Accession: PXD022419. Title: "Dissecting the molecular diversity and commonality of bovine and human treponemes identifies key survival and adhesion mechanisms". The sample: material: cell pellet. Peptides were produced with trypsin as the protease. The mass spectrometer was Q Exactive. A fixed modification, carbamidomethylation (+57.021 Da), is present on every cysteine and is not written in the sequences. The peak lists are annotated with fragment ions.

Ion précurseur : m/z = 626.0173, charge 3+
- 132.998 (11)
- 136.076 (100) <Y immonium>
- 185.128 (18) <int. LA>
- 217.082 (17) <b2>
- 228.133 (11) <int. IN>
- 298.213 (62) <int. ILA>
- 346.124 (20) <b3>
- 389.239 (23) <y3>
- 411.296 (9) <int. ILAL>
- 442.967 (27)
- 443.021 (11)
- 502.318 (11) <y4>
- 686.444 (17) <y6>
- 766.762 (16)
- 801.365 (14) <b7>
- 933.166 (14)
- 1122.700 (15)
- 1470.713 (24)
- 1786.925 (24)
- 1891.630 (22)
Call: TDEINLDYILALILEK
Assignment confidence: good, 90%
Other contenders: nothing close
Modified residues: none; Chemical formula: C86H142N18O28; Error: +3.2 ppm; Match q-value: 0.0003; Observed mass: 1875.030 Da